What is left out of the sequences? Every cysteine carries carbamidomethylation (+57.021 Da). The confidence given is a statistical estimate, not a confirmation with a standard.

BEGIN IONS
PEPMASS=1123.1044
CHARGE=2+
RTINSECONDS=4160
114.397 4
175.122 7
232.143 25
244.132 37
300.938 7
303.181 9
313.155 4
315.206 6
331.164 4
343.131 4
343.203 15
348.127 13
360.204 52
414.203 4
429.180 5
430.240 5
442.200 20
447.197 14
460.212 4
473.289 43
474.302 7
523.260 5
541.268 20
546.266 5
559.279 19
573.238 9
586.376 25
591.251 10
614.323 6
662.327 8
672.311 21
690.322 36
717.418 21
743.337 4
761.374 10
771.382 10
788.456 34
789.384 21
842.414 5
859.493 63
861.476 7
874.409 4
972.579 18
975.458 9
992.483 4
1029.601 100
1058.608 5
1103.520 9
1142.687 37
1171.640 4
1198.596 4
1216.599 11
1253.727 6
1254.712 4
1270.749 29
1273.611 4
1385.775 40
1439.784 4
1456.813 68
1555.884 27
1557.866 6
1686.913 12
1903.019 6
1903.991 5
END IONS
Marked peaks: 175.122 [y1]; 232.143 [y2]; 303.181 [y3]; 360.204 [y4]; 473.289 [y5]; 586.376 [y6]; 717.418 [y7]; 788.456 [y8]; 859.493 [y9]; 972.579 [y10]; 1029.601 [y11]; 1142.687 [y12]; 1270.749 [y13]; 1385.775 [y14]; 1456.813 [y15]; 1555.884 [y16]; 1686.913 [y17]; 1903.019 [y19]; 244.132 [b3]; 343.203 [b4]; 559.279 [b6]; 690.322 [b7]; 789.384 [b8]; 975.458 [b10]; 1103.520 [b11]; 1216.599 [b12]; 1253.727 [y13-17]; 1439.784 [y15-17]; 541.268 [b6-18]; 672.311 [b7-18]; 771.382 [b8-18]; 842.414 [b9-18]; 1198.596 [b12-18]; 315.206 [a4]; 662.327 [a7]; 348.127 [int(SEM)]; 414.203 [int(VADQ)]; 447.197 [int(VSEM)]
Assignment: SGVVSEMVADQLGIAAMILGAGR, probability 0.99
Calculated mass: 2244.1606 Da | Error: +15.0 ppm | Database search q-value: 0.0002 | Protein match: Pyrimidine-nucleoside phosphorylase (RAK27_09365, A0AAW9JZE4) | Position in protein: 343-365 | Taxon: Carnobacterium maltaromaticum | Order not fixed by the main ion series: S1-V3, S5-E6

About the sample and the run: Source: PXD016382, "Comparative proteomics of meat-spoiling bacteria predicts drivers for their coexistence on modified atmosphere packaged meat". Recorded for this sample: material: bacterial cells; medium: meat simulation medium; time: exponential growth phase. The digest was prepared with trypsin. The spectra come from Q Exactive HF-X, and fragmentation was by HCD.